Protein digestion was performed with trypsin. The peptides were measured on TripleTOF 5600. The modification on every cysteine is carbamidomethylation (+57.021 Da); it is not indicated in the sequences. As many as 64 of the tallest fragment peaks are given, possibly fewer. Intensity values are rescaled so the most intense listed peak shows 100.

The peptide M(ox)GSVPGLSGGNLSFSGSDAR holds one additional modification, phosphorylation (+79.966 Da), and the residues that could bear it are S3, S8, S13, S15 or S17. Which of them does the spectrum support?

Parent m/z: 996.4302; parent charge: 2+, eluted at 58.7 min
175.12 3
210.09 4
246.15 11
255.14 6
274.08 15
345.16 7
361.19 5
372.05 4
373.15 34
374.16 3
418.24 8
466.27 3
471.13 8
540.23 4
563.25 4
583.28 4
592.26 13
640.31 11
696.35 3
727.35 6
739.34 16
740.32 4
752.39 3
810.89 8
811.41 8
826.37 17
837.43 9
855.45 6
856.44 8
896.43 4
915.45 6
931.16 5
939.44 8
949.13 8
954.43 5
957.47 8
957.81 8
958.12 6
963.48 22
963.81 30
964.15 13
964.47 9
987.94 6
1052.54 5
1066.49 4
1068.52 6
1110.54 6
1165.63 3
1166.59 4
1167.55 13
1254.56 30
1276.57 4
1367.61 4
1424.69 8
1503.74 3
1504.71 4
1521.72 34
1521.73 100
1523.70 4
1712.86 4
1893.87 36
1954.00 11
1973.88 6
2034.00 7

S3, not S8, is consistent with b4 at 471.13, y13 at 1254.56 and y16 at 1521.73. Modification at S3 explains y8 at 826.37, y13 at 1254.56 and y16 at 1521.73; modification at S13 does not. Looking at y8 at 826.37, y13 at 1254.56 and y16 at 1521.73, the match is with S3, not with S15. The modification lies on S3, hence M(ox)GS(ph)VPGLSGGNLSFSGSDAR.

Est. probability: 99%
Peak labels: y16 = 1521.73, b4-H3PO4 = 373.15, y13 = 1254.56, y8 = 826.37, y7 = 739.34, b3-H3PO4 = 274.08, y12 = 1167.55, y6 = 592.26, y2 = 246.15, b7-H3PO4 = 640.31, y9 = 939.44, b4 = 471.13, y17++ = 810.89, y15 = 1424.69, y11 = 1110.54, b8-H3PO4 = 727.35, b12-H3PO4 = 1068.52, y16-NH3 = 1504.71, y16-H2O = 1503.74, y1 = 175.12